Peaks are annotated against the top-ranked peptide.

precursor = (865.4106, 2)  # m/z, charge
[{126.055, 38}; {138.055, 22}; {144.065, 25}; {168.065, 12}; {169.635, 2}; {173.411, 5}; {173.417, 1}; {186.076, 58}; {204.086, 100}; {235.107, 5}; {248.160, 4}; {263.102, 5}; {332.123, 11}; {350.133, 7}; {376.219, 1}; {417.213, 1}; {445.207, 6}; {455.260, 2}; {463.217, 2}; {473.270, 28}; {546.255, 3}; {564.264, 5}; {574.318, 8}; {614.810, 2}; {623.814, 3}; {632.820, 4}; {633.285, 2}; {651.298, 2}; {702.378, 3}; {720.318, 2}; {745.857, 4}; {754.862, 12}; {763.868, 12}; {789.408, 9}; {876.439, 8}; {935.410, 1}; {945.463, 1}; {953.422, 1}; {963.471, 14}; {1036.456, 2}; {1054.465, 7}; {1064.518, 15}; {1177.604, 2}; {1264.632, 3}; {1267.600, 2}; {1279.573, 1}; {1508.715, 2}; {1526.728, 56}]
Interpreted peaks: y2 +TK (248.160), y4 +GA (376.219), y5 +P (473.270), y6 +T (574.318), y7 +Q (702.378), y8 +S (789.408), y9 +S (876.439), y10 +S (963.471), y11 +T (1064.518), y12 +L (1177.604), y13 +S (1264.632), y13++ (632.820), b2 +DF (263.102), b3 +S (350.133), b4 +L (463.217), b5 +T (564.264), b6 +S (651.298), b9 +SSQ (953.422), b10 +T (1054.465), b13 +PGA (1279.573), y5-H2O (455.260), y10-H2O (945.463), y13-H2O++ (623.814), b3-H2O (332.123), b4-H2O (445.207), b5-H2O (546.255), b6-H2O (633.285), b7-H2O (720.318), b9-H2O (935.410), b10-H2O (1036.456), a2 (235.107), HexNAc fragment oxonium (138.055), HexNAc fragment oxonium (144.065), HexNAc-2H2O oxonium (168.065), HexNAc-H2O oxonium (186.076), HexNAc oxonium (204.086), Y0++ (763.868), Y0 (1526.728)
What it could be: {"DFSLTSSSQTPGATK and O-linked sugar of composition HexNAc1 (+203.079 Da), position not fixed by the fragments": "90%"}
Measured neutral mass: 1728.807 Da

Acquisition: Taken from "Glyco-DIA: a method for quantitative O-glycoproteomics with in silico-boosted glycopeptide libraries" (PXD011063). The material is from Homo sapiens. Recorded for this sample: material: cells; extract: tryptic digest, VVA lectin enrichment (Tn glycopeptides). Cleaved with trypsin. Instrument: Orbitrap Fusion, HCD.